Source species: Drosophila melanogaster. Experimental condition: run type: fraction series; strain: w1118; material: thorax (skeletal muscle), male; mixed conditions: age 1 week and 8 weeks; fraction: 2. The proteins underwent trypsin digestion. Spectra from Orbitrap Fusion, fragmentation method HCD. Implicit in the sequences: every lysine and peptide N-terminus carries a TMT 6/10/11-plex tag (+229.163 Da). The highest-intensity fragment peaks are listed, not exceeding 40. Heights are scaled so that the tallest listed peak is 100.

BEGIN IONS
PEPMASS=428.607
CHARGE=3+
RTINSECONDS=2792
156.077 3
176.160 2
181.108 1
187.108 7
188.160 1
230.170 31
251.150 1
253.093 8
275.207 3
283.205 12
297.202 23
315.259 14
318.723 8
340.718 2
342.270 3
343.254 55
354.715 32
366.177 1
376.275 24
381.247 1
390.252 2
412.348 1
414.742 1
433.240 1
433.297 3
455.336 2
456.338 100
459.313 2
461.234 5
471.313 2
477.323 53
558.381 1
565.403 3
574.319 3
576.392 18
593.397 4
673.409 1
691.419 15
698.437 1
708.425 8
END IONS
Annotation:
y1 +K: 376.275
y2 +T: 477.323
y3 +V: 576.392
y4 +D: 691.419
y5(2+) +H: 414.742
b1 +L: 343.254
b2 +L: 456.338
b3 +H: 593.397
b3(2+): 297.202
b4 +D: 708.425
b4(2+): 354.715
y2-H2O: 459.313
y3-H2O: 558.381
y4-H2O: 673.409
a1: 315.259
a3: 565.403
internal LH: 251.150
internal HD: 253.093
internal LHD: 366.177
intact tag: 230.170
Putative IDs:
1) LLHDVTK | near certain, 99%
Molecular formula: C53[13C]8H104N12[15N]2O15 | Calculated mass: 1282.8015 Da | Matched intensity: 86% | Source protein: Eukaryotic translation initiation factor 3 subunit M (eIF3m, Q7JVI3) | Observed mass: 1282.799 Da | Order taken from the database: none